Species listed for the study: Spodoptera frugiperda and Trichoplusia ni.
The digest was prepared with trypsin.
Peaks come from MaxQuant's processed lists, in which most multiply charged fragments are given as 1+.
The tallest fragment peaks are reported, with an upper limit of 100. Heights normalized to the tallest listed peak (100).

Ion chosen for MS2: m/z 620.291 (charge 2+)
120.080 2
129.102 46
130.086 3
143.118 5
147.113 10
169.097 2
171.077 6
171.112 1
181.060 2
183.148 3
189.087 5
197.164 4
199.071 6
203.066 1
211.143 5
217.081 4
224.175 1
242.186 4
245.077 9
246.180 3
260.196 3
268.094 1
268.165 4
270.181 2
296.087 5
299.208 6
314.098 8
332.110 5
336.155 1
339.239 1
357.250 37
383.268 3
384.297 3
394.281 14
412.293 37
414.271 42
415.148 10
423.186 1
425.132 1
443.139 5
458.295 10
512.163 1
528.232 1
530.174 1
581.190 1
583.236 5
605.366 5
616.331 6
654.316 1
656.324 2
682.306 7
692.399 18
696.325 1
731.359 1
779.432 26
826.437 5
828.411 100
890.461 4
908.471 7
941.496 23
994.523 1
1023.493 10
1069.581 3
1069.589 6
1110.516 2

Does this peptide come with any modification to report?
Negative.

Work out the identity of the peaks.
- y1+, 147.113
- y2+, 260.196
- y3+, 357.250
- y4+, 458.295
- y5+, 605.366
- y6+, 692.399
- y7+, 779.432
- y8+, 908.471
- y9+, 1023.493
- y10+, 1110.516
- b2+, 217.081
- b3+, 332.110
- y1-H2O+, 129.102
- y1-NH3+, 130.086
- y2-H2O+, 242.186
- y3-H2O+, 339.239
- y8-H2O+, 890.461
- b2-H2O+, 199.071
- b3-H2O+, 314.098
- b4-H2O+, 443.139
- b5-H2O+, 530.174
- a2+, 189.087
- int. SFT, 336.155
- int. SSFT, 423.186
- imm(F), 120.080

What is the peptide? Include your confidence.
ESDESSFTPLK
Probability correct: 0.99
Also possible: nothing close

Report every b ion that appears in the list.
b2 and b3.

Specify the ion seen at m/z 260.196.
Assignment for m/z 260.196: y2+, i.e. the last 2 residues (LK), charge 1+.

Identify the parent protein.
Protein bark beetle isoform X1 (LOC118265475, A0A9R0EH76, Spodoptera frugiperda), residues 2096 to 2106 (not unique: other genes encoding it, 2).

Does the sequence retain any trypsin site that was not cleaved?
No site was missed.